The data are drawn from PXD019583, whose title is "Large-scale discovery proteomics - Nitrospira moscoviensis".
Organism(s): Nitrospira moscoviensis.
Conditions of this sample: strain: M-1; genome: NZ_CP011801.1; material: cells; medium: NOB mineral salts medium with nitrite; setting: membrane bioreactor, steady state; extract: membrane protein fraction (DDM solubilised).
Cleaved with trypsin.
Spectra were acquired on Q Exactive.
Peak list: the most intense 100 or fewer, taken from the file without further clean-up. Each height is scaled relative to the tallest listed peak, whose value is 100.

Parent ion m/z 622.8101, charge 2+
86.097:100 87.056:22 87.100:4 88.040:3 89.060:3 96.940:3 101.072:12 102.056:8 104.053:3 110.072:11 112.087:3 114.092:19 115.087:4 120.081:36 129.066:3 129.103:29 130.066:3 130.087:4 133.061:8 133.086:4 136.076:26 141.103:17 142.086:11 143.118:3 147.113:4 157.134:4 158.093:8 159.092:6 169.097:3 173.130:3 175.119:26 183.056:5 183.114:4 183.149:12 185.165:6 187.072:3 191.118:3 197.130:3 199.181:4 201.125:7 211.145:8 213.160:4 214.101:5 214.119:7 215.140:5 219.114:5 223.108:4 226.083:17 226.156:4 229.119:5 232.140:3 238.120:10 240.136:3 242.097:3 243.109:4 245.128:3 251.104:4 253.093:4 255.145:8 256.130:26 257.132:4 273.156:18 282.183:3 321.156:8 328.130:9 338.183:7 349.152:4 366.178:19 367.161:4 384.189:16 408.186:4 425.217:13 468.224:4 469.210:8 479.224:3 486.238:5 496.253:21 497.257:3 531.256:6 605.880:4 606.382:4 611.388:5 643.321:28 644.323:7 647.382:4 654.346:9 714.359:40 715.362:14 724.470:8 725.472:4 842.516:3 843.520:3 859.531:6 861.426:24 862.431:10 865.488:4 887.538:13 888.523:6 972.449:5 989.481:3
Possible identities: {"[Formyl]-LNQFAFASYR": 0.85}
Molecular formula: C58H81N15O16
Precursor error: +5.7 ppm
Matched intensity: 61%
Fragment annotation: 175.119: y1; 338.183: y2; 425.217: y3; 496.253: y4; 643.321: y5; 714.359: y6; 861.426: y7; 989.481: y8; 142.086: b1; 256.130: b2; 384.189: b3; 531.256: b4; 158.093: y1-NH3; 321.156: y2-NH3; 408.186: y3-NH3; 479.224: y4-NH3; 486.238: y8-H2O++; 238.120: b2-H2O; 366.178: b3-H2O; 367.161: b3-NH3; 114.092: a1; 191.118: internal FA-CO; 219.114: internal FA; 223.108: internal SY-CO; 243.109: internal NQ; 251.104: internal SY; 469.210: internal FASY; 86.097: imm L/I; 87.056: imm N; 101.072: imm Q; 112.087: imm R-NH3; 120.081: imm F; 136.076: imm Y; 87.100: imm L/I isotope; 257.132: b2 isotope; 497.257: y4 isotope; 644.323: y5 isotope; 715.362: y6 isotope; 862.431: y7 isotope